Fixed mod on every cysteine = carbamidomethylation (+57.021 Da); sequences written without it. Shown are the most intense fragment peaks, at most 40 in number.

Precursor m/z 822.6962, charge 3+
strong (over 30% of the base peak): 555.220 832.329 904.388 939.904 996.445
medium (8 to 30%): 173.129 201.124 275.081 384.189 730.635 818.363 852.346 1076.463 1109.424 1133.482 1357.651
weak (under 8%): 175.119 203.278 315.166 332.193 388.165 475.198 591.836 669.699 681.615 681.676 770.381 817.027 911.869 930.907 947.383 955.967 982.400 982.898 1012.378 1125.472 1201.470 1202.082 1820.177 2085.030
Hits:
1. SLNCIAGDRPTATPCGQCATCR (prob. 90%)
Mods: only the fixed ones
Molecular formula: C95H160N34O35S4
Theoretical neutral mass: 2465.0668 Da
Share of listed intensity explained: 73%
Bond coverage: 10 of 21
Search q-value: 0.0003
Order not fixed by the main ion series: S1-L2, G7-D8, R9-T13, G16-C21
Annotated peaks: 173.129 = a(2) | 175.119 = y(1) | 201.124 = b(2) | 275.081 = NC internal | 315.166 = b(3) | 388.165 = LNC internal | 475.198 = b(4) | 555.220 = y(9)(2+) | 817.027 = parent-NH3(3+) | 818.363 = y(14)(2+) | 852.346 = y(7) | 904.388 = y(16)(2+) | 930.907 = y(17)-H2O(2+) | 939.904 = y(17)(2+) | 996.445 = y(18)(2+) | 1012.378 = y(8) | 1076.463 = y(19)(2+) | 1109.424 = y(9) | 1133.482 = y(20)(2+) | 1357.651 = b(13)

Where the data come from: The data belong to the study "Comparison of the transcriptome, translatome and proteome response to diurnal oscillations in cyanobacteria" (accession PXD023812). The sample was prepared from Synechocystis sp. PCC 6803 substr. GT-I. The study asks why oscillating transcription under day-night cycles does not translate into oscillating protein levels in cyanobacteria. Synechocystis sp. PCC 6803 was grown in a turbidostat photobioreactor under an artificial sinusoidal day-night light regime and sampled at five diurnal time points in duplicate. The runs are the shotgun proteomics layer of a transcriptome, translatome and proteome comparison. Conditions of this sample: strain: PCC 6803 substrain GT-I; material: cells; medium: BG-11; setting: turbidostat photobioreactor, artificial day-night light regime, 7% CO2. For digestion, trypsin was used. Run on Q Exactive HF, fragmented with HCD.